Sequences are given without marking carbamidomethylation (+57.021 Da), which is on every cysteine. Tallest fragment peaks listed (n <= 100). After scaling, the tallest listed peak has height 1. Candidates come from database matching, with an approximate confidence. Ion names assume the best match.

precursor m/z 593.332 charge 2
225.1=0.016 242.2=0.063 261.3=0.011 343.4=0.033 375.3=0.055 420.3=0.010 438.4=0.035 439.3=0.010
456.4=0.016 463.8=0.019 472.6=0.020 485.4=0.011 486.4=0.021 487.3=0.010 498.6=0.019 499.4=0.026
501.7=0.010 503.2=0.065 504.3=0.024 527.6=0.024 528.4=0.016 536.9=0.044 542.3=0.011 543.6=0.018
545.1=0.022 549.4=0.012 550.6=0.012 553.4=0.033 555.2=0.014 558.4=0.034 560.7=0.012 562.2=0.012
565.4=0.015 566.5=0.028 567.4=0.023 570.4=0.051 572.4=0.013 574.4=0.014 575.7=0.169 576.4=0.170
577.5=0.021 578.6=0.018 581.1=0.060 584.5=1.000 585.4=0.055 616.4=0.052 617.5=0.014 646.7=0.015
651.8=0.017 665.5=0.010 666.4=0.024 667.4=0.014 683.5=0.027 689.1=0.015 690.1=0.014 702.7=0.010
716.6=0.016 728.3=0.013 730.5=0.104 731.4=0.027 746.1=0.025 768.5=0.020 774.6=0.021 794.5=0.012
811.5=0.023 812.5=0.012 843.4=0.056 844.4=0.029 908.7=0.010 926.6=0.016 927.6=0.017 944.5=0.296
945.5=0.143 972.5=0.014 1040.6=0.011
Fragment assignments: b2 at 242.2; b3 at 343.4; y3 at 375.3; b4-H2O at 438.4; y4-NH3 at 486.4; y4 at 503.2; y4+i at 504.3; y9(2+) at 536.9; b5-NH3 at 553.4; b5 at 570.4; p-H2O(2+) at 584.5; y5 at 616.4; y5+i at 617.5; b6-NH3 at 666.4; b6-NH3+i at 667.4; b6 at 683.5; y6 at 730.5; y6+i at 731.4; b7 at 811.5; b7+i at 812.5; y7 at 843.4; y7+i at 844.4; y8 at 944.5; y8+i at 945.5
Rank 1: LQTLNLQNNK (99%)
PTMs: none; Chemical formula: C50H88N16O17; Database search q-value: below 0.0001; Precursor neutral mass: 1184.649 Da; Order not shown by the fragments: N8-K10

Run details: The biological material was derived from Magallana gigas. Sample details: material: gill mitochondria; extract: phosphoprotein-enriched mitochondrial proteins. The peptides result from digestion with trypsin. Which fragmentation method? CID. Fragment tolerance: 0.5 m/z.